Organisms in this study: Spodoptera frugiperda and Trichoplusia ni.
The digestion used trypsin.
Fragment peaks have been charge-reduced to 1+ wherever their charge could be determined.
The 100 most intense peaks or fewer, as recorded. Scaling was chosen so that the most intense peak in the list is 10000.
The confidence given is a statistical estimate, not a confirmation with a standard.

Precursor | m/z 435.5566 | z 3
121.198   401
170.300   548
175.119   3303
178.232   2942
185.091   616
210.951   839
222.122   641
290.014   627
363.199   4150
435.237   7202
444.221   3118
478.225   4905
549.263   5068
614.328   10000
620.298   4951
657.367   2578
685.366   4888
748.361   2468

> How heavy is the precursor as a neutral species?
Subtract 1.00728 from the m/z and multiply the result by 3: 1303.648 Da.

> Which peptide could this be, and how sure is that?
1. RAESLGAAADTSR - 0.99

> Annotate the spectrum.
175.12 (y1); 363.20 (y3); 444.22 (b4); 478.23 (y4); 549.26 (y5); 614.33 (b6); 620.30 (y6); 657.37 (a7); 685.37 (b7); 748.36 (y8)

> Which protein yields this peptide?
Uncharacterized protein LOC113494126 isoform X1 (LOC113494126, A0A7E5VIJ3, Trichoplusia ni), residues 6285 to 6297.

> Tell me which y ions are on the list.
y1, y3, y4, y5, y6 and y8.